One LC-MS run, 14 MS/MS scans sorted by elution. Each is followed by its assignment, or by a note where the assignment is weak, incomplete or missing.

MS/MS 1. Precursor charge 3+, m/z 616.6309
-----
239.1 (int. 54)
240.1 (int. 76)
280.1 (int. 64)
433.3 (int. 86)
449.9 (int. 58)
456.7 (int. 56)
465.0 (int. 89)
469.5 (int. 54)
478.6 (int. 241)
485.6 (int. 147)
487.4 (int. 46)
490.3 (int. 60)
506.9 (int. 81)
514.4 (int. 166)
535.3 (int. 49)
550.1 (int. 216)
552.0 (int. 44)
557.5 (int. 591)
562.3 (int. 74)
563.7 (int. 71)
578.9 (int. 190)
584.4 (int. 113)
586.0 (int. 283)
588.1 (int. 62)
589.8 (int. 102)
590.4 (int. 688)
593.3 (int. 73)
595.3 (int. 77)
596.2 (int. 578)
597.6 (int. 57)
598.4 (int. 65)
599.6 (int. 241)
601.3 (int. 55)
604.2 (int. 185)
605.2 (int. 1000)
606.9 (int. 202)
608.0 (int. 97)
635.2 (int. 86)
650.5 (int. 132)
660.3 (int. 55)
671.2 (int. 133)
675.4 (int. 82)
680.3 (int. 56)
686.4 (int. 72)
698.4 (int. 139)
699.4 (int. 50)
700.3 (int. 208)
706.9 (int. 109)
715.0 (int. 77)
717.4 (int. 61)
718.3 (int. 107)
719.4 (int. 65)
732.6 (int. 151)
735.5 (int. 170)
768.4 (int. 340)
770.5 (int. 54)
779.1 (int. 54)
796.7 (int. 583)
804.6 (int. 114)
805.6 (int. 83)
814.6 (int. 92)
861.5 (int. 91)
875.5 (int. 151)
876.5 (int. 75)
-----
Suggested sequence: QKYEETH(cam)AELEASQK
Probability correct: 0.30
Other contenders: QKYEE(cam)THAELEASQK 0.30; QKYE(cam)ETHAELEASQK 0.10
Annotated peaks, taking the likeliest candidate: 239.1 b2-H2O | 240.1 b2-NH3 | 433.3 y4 | 487.4 b7²⁺ | 535.3 y9²⁺ | 562.3 y5 | 586.0 y10²⁺ | 650.5 y11²⁺ | 660.3 b5-H2O | 675.4 y6 | 715.0 y12²⁺ | 796.7 y13²⁺ | 804.6 y7 | 875.5 y8 | 876.5 y8 isotope

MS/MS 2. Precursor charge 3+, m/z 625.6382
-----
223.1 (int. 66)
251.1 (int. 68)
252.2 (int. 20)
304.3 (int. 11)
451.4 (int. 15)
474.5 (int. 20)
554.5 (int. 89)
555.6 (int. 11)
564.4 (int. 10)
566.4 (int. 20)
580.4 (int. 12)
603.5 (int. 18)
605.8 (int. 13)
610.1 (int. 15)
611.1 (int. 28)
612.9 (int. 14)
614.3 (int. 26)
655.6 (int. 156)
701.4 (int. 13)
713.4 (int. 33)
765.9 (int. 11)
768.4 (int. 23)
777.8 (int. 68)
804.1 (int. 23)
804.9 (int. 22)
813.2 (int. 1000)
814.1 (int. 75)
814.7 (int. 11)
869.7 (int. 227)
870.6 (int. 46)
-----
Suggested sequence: HIAEDSDRK(cam)YEEVAR
Probability correct: 0.65
Annotated peaks: 474.5 y4 | 554.5 y8²⁺ | 655.6 y10²⁺ | 768.4 b7 | 777.8 y12²⁺ | 804.1 y13-H2O²⁺ | 813.2 y13²⁺ | 869.7 y14²⁺

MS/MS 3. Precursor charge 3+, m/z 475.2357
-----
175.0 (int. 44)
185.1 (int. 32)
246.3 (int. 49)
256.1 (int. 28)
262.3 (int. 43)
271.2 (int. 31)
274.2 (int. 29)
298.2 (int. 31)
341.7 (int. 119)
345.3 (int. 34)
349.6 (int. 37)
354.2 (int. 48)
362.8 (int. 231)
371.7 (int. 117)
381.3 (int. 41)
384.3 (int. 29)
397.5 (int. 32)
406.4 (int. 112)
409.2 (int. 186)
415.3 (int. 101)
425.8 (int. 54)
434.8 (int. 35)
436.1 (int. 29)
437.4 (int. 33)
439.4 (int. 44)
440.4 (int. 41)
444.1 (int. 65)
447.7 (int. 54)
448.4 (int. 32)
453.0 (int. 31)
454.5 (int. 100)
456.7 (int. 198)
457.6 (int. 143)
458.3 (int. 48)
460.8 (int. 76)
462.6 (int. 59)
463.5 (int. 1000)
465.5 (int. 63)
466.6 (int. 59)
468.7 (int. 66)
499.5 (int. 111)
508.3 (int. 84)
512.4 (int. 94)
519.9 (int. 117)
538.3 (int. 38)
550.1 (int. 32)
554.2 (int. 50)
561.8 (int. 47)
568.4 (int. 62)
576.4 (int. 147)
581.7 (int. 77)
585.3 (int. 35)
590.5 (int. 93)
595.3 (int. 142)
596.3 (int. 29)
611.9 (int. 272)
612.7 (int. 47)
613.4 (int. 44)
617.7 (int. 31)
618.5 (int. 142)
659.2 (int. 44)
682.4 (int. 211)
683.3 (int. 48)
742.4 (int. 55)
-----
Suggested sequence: (cam)-GRLQTESGEFSR
Probability correct: 0.65
Annotated peaks: 262.3 y2 | 271.2 b2 | 341.7 y6²⁺ | 362.8 b6-H2O²⁺ | 371.7 b6²⁺ | 384.3 b3 | 406.4 y7²⁺ or b7-H2O²⁺ | 409.2 y3 | 415.3 b7²⁺ | 456.7 y8²⁺ | 499.5 b9-H2O²⁺ | 508.3 b9²⁺ | 512.4 b4 | 538.3 y4 | 595.3 y5 | 613.4 b5 | 682.4 y6 | 683.3 y6 isotope | 742.4 b6

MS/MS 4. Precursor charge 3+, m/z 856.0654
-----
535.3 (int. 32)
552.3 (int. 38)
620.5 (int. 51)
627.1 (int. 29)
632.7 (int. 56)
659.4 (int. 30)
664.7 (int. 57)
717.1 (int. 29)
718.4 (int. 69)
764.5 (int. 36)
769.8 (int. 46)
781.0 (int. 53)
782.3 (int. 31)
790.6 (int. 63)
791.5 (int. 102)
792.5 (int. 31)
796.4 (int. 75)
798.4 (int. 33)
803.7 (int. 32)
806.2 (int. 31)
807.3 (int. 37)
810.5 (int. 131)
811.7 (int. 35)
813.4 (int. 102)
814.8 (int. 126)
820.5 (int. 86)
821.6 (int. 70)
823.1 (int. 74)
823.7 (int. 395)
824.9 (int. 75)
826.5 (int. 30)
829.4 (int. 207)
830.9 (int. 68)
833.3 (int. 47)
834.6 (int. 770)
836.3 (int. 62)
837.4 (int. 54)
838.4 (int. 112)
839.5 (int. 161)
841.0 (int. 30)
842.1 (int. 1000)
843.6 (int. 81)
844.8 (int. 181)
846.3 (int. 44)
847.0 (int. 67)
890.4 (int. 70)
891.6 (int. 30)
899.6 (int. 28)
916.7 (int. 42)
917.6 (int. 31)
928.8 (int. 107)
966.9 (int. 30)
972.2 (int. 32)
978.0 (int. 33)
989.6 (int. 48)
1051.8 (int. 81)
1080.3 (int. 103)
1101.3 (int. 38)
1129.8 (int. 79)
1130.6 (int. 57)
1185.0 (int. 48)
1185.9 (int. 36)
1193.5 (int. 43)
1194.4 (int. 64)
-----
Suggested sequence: (carb)-HQGVM(ox)VGMGQKDSYVGDEAQSKR
Probability correct: 0.80
Annotated peaks: 718.4 y6 | 833.3 y7 | 834.6 y15²⁺ | 890.4 y8 | 891.6 y8 isotope | 928.8 y17²⁺ | 1051.8 y19²⁺ | 1080.3 b20-H2O²⁺ or b20-NH3²⁺

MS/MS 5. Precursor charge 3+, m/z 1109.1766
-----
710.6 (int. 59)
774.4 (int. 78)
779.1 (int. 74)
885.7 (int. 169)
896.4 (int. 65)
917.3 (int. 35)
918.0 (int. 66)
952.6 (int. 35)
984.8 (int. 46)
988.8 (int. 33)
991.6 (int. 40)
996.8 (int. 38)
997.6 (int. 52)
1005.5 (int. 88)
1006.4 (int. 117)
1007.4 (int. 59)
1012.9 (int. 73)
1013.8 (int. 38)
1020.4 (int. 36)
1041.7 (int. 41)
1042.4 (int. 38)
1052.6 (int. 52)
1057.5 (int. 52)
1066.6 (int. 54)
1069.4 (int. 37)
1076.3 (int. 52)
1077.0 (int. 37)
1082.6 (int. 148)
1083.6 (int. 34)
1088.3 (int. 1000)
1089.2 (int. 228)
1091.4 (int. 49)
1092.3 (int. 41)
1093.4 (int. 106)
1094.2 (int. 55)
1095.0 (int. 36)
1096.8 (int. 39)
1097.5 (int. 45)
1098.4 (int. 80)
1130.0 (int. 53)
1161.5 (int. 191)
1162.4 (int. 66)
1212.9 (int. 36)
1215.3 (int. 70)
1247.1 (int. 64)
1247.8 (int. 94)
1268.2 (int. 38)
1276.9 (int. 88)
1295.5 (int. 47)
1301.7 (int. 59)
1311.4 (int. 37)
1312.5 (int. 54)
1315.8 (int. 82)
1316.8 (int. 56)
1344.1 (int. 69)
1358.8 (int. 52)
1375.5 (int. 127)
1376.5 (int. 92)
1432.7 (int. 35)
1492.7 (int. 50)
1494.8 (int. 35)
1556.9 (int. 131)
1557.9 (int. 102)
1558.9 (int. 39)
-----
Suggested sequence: unknown

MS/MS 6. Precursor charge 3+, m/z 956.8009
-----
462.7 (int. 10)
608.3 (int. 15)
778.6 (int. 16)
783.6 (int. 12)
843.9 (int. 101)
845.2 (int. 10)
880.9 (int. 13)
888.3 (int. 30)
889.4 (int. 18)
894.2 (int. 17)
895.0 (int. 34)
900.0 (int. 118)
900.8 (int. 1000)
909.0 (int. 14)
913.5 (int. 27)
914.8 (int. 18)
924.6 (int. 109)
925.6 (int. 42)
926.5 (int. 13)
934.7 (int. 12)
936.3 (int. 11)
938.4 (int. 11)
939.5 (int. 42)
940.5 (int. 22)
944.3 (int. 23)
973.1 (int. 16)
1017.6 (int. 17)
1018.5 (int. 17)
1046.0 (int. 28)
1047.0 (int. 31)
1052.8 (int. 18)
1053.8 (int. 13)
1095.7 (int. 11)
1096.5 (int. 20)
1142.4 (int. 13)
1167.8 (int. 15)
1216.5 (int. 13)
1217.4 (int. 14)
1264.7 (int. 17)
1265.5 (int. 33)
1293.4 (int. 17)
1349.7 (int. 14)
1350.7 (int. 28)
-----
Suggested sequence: GLP(ox)GPP(ox)GAVGPAGKDGEAGAQGAP(ox)GPAGPAGER
Probability correct: 0.35
Annotated peaks: 843.9 y29³⁺ | 900.0 b21-H2O²⁺ | 924.6 y10 | 925.6 y10 isotope | 1046.0 y24²⁺

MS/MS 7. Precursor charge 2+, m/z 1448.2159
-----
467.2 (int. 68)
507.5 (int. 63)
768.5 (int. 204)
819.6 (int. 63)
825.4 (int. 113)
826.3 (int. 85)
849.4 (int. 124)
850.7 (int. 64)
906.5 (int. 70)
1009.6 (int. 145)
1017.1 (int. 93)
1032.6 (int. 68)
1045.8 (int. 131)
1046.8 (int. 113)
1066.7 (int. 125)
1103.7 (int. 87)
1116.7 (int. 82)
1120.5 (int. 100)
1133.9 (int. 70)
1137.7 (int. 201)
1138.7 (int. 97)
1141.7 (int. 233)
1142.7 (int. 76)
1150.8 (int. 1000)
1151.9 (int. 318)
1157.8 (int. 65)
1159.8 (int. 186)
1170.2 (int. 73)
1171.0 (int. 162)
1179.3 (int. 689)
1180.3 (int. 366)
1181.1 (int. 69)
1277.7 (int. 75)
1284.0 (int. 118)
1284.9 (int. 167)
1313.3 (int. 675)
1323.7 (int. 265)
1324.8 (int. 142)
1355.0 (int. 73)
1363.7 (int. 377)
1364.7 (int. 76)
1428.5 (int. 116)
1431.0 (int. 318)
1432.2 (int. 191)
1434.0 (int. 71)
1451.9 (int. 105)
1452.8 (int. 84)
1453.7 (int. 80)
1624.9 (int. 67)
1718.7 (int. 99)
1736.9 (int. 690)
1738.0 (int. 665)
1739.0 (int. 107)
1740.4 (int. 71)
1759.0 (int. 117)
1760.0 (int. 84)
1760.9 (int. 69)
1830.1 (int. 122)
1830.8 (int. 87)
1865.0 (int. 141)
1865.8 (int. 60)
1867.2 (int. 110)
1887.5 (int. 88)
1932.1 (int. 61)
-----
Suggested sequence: GLTGPIGPP(ox)GPAGAP(ox)GDKGEAGPSGPP(ox)GPTGAR
Probability correct: 0.30
Annotated peaks: 768.5 y8 | 825.4 y9 | 1009.6 y11 | 1017.1 y23²⁺ | 1045.8 y24²⁺ | 1066.7 y12 | 1120.5 y13-NH3 | 1137.7 y13 | 1138.7 y13 isotope | 1141.7 b14-H2O | 1150.8 y26²⁺ | 1159.8 b14 | 1179.3 y27²⁺ | 1323.7 y15 | 1324.8 y15 isotope | 1451.9 y16 | 1452.8 y16 isotope | 1736.9 y19 | 1738.0 y19 isotope | 1759.0 b20 | 1760.0 b20 isotope | 1830.1 b21 | 1865.0 y21 | 1865.8 y21 isotope

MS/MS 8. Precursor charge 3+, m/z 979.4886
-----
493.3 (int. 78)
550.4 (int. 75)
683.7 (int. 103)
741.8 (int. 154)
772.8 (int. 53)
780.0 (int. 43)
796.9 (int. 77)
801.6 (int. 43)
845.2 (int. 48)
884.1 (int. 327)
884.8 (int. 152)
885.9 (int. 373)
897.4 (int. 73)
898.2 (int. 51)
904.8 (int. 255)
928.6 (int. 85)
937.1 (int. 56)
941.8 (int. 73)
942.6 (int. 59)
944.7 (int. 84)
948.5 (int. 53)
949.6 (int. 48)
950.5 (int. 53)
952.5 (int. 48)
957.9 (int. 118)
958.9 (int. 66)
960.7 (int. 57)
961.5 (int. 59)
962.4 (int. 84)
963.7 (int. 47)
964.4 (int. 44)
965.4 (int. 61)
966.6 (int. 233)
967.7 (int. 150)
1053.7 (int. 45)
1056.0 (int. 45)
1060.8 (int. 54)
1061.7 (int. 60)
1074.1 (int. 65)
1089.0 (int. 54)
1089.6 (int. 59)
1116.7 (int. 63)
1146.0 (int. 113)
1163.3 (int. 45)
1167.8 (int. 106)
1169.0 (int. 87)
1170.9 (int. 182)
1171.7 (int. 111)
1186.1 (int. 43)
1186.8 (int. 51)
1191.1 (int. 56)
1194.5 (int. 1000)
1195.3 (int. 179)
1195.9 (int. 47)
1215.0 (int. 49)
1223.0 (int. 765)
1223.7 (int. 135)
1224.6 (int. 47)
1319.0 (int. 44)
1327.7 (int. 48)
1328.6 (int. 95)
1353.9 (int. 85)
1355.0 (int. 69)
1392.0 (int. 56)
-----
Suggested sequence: GPAGPIGPP(ox)GPAGQP(ox)GDKGEGGSP(ox)GLP(ox)GIAGPR
Probability correct: 0.35
Annotated peaks: 550.4 b7 | 683.7 y7 | 741.8 y16²⁺ | 884.1 y19²⁺ | 904.8 y30³⁺ | 928.6 y31³⁺ | 966.6 y10 | 967.7 y10 isotope | 1053.7 y11 | 1060.8 y23²⁺ | 1146.0 y25²⁺ | 1167.8 y13 | 1170.9 b14 | 1171.7 b14 isotope | 1194.5 y26²⁺ | 1223.0 y27²⁺ | 1353.9 y15 | 1355.0 y15 isotope | 1392.0 y31²⁺

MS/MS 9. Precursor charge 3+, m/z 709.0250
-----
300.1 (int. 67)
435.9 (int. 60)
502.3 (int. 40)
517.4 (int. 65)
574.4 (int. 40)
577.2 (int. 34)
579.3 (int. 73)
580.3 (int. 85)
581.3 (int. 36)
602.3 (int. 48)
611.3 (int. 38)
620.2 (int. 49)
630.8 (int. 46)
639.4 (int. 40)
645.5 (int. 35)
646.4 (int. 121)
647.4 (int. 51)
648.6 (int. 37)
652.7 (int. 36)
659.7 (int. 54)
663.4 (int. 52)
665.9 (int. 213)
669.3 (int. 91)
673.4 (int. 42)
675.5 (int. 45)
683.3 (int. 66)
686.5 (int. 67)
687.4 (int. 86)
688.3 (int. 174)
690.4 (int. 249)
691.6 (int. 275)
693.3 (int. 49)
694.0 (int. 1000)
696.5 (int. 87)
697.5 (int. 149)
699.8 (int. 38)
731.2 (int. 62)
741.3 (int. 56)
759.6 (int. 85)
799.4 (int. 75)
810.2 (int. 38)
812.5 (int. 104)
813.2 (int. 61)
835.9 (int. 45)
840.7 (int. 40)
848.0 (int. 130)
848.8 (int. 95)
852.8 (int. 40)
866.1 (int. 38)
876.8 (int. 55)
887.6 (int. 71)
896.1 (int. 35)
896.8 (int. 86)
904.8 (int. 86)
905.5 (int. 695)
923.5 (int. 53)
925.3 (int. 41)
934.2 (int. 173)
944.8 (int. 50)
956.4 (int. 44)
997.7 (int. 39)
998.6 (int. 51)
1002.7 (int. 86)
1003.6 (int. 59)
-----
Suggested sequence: MK(cam)NAYEESLDQLETLKR
Probability correct: 0.40
Other contenders: (cam)-MKNAYEESLDQLETLKR 0.35; M(cam)KNAYEESLDQLETLKR 0.10
Organism: Mus musculus
Annotated peaks, taking the likeliest candidate: 502.3 b4 | 517.4 y4 | 646.4 y5 | 759.6 y6 | 812.5 y13²⁺ | 848.0 y14²⁺ | 887.6 y7 | 904.8 y15²⁺ | 923.5 b7 | 997.7 y16²⁺ | 1002.7 y8 | 1003.6 y8 isotope

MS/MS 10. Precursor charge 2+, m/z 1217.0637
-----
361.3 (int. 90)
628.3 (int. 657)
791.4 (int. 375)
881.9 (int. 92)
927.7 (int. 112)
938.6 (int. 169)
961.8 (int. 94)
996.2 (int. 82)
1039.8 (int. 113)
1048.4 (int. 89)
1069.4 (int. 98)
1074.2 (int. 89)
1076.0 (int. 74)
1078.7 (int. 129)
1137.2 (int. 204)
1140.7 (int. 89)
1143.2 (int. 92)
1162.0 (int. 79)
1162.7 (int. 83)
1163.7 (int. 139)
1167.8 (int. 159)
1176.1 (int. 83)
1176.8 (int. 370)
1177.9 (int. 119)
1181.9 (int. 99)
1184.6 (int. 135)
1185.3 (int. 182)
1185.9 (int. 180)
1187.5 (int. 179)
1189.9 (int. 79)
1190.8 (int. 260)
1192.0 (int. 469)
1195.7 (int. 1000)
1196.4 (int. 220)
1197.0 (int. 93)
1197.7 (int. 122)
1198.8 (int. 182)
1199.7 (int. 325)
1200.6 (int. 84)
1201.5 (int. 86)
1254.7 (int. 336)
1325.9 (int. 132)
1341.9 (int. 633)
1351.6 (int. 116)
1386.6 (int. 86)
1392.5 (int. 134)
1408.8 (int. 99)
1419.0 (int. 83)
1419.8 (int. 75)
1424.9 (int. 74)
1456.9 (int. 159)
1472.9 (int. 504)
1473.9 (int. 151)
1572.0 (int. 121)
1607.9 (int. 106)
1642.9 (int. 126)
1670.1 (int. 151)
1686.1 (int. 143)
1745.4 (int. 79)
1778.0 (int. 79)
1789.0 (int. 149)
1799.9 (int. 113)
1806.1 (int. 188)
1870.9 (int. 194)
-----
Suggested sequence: K(carb)DLYANNVMSGGTTM(ox)YPGIADR
Probability correct: 0.45
Other contenders: (carb)-KDLYANNVMSGGTTM(ox)YPGIADR 0.40
Organism: Mus musculus
Annotated peaks, taking the likeliest candidate: 361.3 y3 | 628.3 y6 or y12²⁺ | 791.4 y7 | 938.6 y8 | 961.8 b8 | 1039.8 y9 | 1074.2 y20²⁺ | 1140.7 y10 | 1162.7 b10-NH3 | 1197.7 y11 | 1254.7 y12 | 1341.9 y13 | 1472.9 y14 | 1473.9 y14 isotope | 1572.0 y15 | 1642.9 b15 | 1686.1 y16 | 1778.0 a16 | 1789.0 b16-NH3 | 1799.9 y17 | 1806.1 b16 | 1870.9 y18

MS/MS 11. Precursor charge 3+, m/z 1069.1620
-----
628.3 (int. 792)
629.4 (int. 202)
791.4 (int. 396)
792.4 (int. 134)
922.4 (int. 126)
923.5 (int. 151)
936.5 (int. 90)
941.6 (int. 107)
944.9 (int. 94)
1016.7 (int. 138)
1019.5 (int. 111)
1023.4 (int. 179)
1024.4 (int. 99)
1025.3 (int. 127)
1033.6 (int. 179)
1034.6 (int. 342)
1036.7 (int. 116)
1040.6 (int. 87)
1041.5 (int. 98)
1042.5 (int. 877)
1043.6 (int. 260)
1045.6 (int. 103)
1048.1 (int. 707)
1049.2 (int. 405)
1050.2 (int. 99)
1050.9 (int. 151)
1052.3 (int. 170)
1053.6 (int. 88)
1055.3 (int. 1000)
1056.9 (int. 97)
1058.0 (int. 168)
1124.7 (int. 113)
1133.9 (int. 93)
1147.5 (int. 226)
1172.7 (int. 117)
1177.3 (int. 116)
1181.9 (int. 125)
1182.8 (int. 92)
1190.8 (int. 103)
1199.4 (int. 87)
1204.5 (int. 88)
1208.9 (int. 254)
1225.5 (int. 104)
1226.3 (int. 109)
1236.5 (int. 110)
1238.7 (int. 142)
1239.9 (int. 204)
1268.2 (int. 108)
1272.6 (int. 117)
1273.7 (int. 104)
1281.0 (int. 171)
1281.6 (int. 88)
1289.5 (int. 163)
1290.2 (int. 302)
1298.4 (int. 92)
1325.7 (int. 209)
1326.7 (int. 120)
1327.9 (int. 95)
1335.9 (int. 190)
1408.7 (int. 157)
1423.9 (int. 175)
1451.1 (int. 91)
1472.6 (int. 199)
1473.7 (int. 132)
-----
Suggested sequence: C(cam)DIDIRK(carb)DLYANNVM(ox)SGGTTMYPGIADR
Probability correct: 0.30
Other contenders: (carb)-C(cam)DIDIRKDLYANNVM(ox)SGGTTMYPGIADR 0.05
Annotated peaks, taking the likeliest candidate: 628.3 y6 | 629.4 y6 isotope | 791.4 y7 | 792.4 y7 isotope | 922.4 y8 | 1023.4 y9 | 1024.4 y9 isotope | 1041.5 b18²⁺ or b8-H2O | 1042.5 b8-NH3 | 1043.6 b8-NH3 isotope | 1238.7 y12 | 1289.5 b22²⁺ | 1325.7 y13 | 1326.7 y13 isotope | 1472.6 y14 | 1473.7 y14 isotope

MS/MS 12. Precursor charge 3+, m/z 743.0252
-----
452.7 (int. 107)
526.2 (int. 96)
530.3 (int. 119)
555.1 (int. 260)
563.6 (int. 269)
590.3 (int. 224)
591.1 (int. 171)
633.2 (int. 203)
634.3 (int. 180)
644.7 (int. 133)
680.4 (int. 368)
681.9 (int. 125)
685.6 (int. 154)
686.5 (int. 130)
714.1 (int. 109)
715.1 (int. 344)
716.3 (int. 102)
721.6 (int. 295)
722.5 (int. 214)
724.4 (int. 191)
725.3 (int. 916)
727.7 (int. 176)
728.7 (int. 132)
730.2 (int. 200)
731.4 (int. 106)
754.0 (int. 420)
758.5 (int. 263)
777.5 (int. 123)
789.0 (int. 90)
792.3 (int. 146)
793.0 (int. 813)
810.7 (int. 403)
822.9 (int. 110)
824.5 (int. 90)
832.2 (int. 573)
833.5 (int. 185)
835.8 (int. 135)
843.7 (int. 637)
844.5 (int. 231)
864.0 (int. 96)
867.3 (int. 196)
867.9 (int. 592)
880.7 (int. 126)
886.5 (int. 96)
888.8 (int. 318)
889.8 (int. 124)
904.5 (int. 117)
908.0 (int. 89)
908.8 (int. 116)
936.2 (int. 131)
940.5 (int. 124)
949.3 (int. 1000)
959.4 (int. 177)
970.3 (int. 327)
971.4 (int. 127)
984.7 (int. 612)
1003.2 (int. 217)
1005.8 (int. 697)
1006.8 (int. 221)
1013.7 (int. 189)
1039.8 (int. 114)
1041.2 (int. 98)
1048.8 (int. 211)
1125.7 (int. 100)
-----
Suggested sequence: SN(deam)GAYNIFANDRESIENLAK
Probability correct: 0.75
Other contenders: SNGAYN(deam)IFANDRESIENLAK 0.10; SNGAYNIFANDRESIEN(deam)LAK 0.05
Organism: Mus musculus
Annotated peaks, taking the likeliest candidate: 644.7 y11²⁺ | 680.4 y12²⁺ | 754.0 y13²⁺ | 810.7 y14²⁺ | 867.9 y15²⁺ | 886.5 y8-NH3 | 949.3 y16²⁺ or b17²⁺ | 984.7 y17²⁺ | 1005.8 b18²⁺ | 1041.2 b19²⁺

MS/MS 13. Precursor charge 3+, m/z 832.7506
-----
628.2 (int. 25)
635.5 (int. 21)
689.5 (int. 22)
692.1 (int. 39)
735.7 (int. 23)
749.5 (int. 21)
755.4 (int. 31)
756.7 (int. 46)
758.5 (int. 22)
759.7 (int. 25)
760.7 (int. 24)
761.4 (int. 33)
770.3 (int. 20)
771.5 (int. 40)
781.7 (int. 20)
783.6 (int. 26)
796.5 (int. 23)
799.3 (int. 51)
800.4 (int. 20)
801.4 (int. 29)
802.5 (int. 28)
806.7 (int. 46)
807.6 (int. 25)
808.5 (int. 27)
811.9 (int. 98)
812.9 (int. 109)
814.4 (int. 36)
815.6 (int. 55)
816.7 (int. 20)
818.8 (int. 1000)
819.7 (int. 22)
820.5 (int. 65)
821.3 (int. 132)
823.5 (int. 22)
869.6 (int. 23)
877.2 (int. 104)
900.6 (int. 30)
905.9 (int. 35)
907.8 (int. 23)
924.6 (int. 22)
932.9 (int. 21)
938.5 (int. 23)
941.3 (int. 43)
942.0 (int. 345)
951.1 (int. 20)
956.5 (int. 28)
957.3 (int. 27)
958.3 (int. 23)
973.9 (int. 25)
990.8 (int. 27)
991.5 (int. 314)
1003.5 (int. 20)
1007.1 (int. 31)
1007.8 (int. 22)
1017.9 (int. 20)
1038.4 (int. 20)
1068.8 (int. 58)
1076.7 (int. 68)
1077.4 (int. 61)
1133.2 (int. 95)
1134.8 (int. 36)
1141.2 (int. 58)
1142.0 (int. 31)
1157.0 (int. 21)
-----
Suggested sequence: TNEK(carb)VELQELNDRFANYIEK
Probability correct: 0.35
Annotated peaks: 811.9 y13-NH3²⁺ or y13-H2O²⁺ | 877.2 y14²⁺ | 991.5 y16²⁺

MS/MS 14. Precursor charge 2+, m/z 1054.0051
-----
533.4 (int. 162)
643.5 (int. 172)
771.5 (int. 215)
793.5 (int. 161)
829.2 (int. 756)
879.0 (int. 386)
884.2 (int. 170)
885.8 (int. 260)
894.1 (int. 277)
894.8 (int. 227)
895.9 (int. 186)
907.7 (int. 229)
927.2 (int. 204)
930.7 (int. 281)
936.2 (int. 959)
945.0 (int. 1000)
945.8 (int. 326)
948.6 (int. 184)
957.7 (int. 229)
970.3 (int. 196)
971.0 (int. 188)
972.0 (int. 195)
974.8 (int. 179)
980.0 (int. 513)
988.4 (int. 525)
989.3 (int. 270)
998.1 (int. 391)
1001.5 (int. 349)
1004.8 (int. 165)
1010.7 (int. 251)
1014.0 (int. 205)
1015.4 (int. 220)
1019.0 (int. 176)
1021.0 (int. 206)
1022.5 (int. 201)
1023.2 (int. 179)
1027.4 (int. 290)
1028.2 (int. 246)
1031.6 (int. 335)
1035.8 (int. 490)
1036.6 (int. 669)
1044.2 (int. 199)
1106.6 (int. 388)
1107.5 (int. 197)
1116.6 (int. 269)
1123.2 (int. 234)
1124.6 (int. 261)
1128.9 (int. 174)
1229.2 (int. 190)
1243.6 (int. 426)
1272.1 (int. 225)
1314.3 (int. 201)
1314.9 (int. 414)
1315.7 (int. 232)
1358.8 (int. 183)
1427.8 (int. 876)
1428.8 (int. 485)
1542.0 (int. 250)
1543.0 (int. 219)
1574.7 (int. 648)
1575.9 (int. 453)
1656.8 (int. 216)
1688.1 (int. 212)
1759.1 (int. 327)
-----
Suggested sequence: (cam)-YKAISEELDHALNDMTSI
Probability correct: 0.60
Other contenders: YK(cam)AISEELDHALNDMTSI 0.10
Annotated peaks, taking the likeliest candidate: 533.4 b4 | 771.5 b13²⁺ | 793.5 y7 | 829.2 b14²⁺ | 945.0 b16²⁺ | 1001.5 y9 | 1106.6 b9 | 1107.5 b9 isotope | 1116.6 y10 | 1243.6 b10 | 1358.8 y12 | 1427.8 b12 | 1428.8 b12 isotope | 1542.0 b13 | 1543.0 b13 isotope | 1574.7 y14 | 1575.9 y14 isotope | 1656.8 b14 | 1759.1 y16

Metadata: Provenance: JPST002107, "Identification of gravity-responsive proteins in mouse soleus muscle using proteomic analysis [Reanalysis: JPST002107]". The sample was sourced from Mus musculus. Proteins were cut into peptides with trypsin. The instrument used was LTQ Orbitrap Elite. The fragment scans are low resolution (about ±0.5 m/z).